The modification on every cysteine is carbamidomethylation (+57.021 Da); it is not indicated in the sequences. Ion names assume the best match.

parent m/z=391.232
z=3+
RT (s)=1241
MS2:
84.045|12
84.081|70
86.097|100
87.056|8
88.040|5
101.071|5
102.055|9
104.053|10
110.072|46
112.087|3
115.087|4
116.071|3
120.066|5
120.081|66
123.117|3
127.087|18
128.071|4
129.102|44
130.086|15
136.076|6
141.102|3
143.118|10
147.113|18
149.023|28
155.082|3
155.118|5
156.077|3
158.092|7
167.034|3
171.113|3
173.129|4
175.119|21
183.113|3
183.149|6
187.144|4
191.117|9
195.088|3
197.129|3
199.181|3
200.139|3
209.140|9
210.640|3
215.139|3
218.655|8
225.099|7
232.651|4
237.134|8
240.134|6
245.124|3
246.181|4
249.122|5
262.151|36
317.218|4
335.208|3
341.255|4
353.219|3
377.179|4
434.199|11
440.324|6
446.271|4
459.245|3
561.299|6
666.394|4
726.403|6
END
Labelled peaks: y1 (175.12) | y2 (262.15) | y3 (377.18) | y4 (434.20) | b3 (341.26) | b4 (440.32) | y1-NH3 (158.09) | y2-NH3 (245.12) | immonium K-NH3 (84.08) | immonium L/I (86.10) | immonium N (87.06) | immonium D (88.04) | immonium R-NH3 (112.09)
Putative IDs:
1. KLVVANIGDSR: 98%
Mods: none | Chemical formula: C50H90N16O16 | Share of listed intensity explained: 38% | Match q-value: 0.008 | Measured neutral mass: 1170.674 Da

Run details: Enzymatic digestion was performed using trypsin. Fragmentation = HCD.